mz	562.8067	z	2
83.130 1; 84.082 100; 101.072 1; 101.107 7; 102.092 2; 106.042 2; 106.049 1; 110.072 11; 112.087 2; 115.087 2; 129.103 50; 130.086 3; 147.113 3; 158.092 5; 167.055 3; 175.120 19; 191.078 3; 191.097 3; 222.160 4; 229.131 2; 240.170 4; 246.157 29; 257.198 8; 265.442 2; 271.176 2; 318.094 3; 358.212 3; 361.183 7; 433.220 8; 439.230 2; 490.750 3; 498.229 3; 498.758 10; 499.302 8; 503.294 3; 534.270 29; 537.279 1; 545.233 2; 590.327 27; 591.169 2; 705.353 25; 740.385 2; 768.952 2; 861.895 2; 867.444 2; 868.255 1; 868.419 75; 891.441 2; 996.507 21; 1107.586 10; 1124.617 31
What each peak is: 175.120 y(1), 503.294 y(5), 590.327 y(6), 705.353 y(7), 868.419 y(8), 996.507 y(9), 498.758 y(9)^2+, 257.198 b(2), 158.092 y(1)-NH3, 271.176 y(2)-NH3, 358.212 y(3)-NH3, 240.170 b(2)-NH3, 101.107 a(1), 84.082 K-NH3 immonium, 112.087 R-NH3 immonium
Possible identities:
1) KKYDSGASIR - very high
Molecular formula: C48H81N15O16; Calculated monoisotopic mass: 1123.5986 Da; Precursor error: +0.2 ppm; Intensity explained: 56%; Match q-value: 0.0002; Protein match: Helix-turn-helix domain-containing protein (SRIMR7_31885, A0ABY3ZAG7); Protein positions: 25-34; Protein's organism: Streptomyces rimosus

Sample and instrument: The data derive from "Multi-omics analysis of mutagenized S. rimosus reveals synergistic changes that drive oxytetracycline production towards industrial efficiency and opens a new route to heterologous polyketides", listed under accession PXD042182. The sample comes from Streptomyces rimosus subsp. rimosus. Experimental condition: material: cells. Digestion protease: trypsin. The measurements were made on Q Exactive HF. Multiply charged fragments may be listed at their singly charged m/z, since the data were charge-deconvoluted.